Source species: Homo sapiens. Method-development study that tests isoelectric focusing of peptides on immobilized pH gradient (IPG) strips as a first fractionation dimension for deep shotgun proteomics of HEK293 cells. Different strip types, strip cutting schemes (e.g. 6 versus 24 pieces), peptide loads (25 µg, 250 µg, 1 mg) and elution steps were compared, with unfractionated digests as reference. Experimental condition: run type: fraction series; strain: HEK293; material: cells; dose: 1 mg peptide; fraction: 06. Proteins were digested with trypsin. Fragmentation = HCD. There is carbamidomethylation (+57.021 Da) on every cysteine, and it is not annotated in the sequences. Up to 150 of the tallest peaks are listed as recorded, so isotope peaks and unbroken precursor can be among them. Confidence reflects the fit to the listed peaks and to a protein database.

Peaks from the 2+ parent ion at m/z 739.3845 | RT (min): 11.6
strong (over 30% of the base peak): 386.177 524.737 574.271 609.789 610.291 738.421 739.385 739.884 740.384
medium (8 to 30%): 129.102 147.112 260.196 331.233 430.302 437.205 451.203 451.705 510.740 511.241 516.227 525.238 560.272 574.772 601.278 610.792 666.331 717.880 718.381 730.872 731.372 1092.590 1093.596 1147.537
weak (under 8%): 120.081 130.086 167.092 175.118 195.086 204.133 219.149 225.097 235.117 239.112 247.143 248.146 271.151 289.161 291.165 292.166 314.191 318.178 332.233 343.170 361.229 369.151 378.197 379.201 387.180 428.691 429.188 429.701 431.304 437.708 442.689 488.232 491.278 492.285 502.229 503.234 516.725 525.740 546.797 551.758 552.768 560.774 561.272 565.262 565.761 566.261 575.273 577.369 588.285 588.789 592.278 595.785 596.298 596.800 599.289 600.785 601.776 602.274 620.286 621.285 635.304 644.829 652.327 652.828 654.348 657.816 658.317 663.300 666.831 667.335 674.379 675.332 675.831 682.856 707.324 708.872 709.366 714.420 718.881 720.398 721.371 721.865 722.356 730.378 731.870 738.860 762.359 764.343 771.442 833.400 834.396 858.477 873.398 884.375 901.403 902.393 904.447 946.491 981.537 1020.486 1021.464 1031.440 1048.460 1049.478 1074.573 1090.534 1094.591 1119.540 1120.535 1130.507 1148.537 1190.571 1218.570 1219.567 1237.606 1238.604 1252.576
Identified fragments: y1+ +K (147.112); y2+ +L (260.196); y3+ +A (331.233); y4+ +V (430.302); y5+ +F (577.369); y6+ +H (714.420); y7+ +G (771.442); y8+ +S (858.477); y10+ +PH (1092.590); y10++ (546.797); b2+ +(+43.01)-AR (271.151); b3+ +D (386.177); b5+ +PH (620.286); b6+ +S (707.324); b7+ +G (764.343); b8+ +H (901.403); b8++ (451.203); b9+ +F (1048.460); b9++ (524.737); b10+ +V (1147.537); b10++ (574.271); b11+ +A (1218.570); b11++ (609.789); b12++ +L (666.331); y1-H2O+ (129.102); y1-NH3+ (130.086); y10-H2O+ (1074.573); b3-NH3+ (369.151); b8-NH3+ (884.375); b8-NH3++ (442.689); b9-NH3+ (1031.440); b9-NH3++ (516.227); b10-NH3+ (1130.507); b10-H2O++ (565.262); b10-NH3++ (565.761); b11-H2O++ (600.785); b11-NH3++ (601.278); b12-NH3++ (657.816); a8+ (873.398); a10+ (1119.540); a11+ (1190.571); precursor-H2O++ (730.378); precursor-NH3++ (730.872); precursor++ (739.385); internal GH-CO (167.092); internal GH (195.086); internal FV-CO (219.149); internal HS (225.097); internal PH (235.117); internal FV (247.143); internal FVA (318.178); internal SGHF (429.188); internal PHSGHF (663.300); imm F (120.081); y3+ isotope (332.233); b3+ isotope (387.180); y4+ isotope (431.304); b8++ isotope (451.705); b9-NH3++ isotope (516.725); b9++ isotope (525.238); b9++ 2nd isotope (525.740); b10-NH3++ isotope (566.261); b10++ isotope (574.772); b10++ 2nd isotope (575.273); b11-NH3++ isotope (601.776); b11-NH3++ 2nd isotope (602.274); b11++ isotope (610.291); b11++ 2nd isotope (610.792); b5+ isotope (621.285); b12-NH3++ isotope (658.317); b12++ isotope (666.831); b12++ 2nd isotope (667.335); precursor-NH3++ isotope (731.372); precursor-NH3++ 2nd isotope (731.870); precursor++ isotope (739.884); precursor++ 2nd isotope (740.384); y10+ isotope (1093.596); y10+ 2nd isotope (1094.591); a10+ isotope (1120.535); b10+ isotope (1148.537); b11+ isotope (1219.567)
Top candidate: (+43.01)-ARDPHSGHFVALK
Conf.: almost certain
Mods: carbamylation on the N-terminus
Monoisotopic mass: 1476.7586 Da
Error: -2.8 ppm
Explained intensity: 72%
Cleavages seen: 10 of 12
Source protein: Cyclin-dependent kinase 4 (CDK4, P11802)
Neutral mass: 1476.754 Da